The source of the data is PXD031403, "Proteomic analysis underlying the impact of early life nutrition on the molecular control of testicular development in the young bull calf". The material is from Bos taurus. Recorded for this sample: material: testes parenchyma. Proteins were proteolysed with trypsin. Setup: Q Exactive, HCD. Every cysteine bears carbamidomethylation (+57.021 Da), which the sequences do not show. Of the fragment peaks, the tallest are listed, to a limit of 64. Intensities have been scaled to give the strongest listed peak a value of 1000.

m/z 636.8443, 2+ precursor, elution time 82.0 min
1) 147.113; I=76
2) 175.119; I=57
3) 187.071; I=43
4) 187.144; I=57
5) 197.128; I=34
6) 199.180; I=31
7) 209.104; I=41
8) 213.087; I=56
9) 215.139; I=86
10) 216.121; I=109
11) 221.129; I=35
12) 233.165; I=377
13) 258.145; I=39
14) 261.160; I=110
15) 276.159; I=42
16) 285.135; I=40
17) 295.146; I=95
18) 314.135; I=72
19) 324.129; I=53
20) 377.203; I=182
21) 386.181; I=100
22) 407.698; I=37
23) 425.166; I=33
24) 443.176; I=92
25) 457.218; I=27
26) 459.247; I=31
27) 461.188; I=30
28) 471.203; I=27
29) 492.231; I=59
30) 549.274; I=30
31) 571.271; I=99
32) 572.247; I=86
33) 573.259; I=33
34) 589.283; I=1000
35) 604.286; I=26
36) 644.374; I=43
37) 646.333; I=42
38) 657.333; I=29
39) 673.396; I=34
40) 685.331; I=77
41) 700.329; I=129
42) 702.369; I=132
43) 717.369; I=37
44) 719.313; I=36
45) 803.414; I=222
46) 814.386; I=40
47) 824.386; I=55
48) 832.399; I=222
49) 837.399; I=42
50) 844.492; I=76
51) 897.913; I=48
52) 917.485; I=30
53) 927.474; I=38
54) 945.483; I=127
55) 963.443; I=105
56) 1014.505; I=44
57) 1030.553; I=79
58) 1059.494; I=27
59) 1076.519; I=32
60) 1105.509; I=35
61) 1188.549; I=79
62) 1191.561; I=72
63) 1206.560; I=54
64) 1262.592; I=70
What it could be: {"ELGESLDQILR": 0.90}
Precursor mass error: +1.5 ppm; Intensity explained: 6%; Backbone bonds with an ion: 4 of 10; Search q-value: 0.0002; From protein: Importin 9 (IPO9, G5E567); Species: Bos taurus; Neutral mass: 1271.674 Da; Stretches of unproven order: E1-L2, G3-E4, S5-L6, D7-L10
Assignments:
- y1, 175.119
- y5, 644.374
- y7, 844.492
- y9, 1030.553
- a2, 215.139
Probable co-eluting peptide: LFTFHADICTLPDTEK (3+), giving y1 147.113, b2 261.160, y3 377.203, y4 492.231, y5 589.283, b5 646.333, y6 702.369, b6 717.369, y7 803.414, b7 832.399, b8 945.483, y8 963.443, b9 1105.509, y10 1191.561, b10 1206.560, y11 1262.592